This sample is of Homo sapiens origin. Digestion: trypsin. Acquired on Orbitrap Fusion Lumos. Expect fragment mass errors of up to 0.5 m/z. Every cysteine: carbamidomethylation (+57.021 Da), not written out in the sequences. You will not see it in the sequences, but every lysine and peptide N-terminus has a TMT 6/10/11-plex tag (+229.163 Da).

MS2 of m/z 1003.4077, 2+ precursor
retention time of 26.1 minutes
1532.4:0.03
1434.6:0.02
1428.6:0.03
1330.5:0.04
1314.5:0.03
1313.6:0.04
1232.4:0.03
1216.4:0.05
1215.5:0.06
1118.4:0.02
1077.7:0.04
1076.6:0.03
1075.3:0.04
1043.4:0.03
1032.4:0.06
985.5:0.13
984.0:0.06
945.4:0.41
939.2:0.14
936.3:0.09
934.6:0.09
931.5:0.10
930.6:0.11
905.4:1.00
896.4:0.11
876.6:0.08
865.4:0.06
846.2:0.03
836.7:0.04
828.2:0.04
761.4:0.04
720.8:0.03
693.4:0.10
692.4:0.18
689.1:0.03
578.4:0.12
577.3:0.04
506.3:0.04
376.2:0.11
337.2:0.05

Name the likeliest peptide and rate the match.
LYADS[Phospho]DS[Phospho]GDDSDK
ID confidence: very high, 99%

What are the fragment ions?
376.2 = y1, 578.4 = y3, 865.4 = y6, 1032.4 = y7, 506.3 = b2, 577.3 = b3, 692.4 = b4, 1313.6 = b9, 1428.6 = b10, 934.6 = y7-H3PO4, 761.4 = b5-H3PO4, 876.6 = b6-H3PO4, 1043.4 = b7-H3PO4, 1215.5 = b9-H3PO4, 1330.5 = b10-H3PO4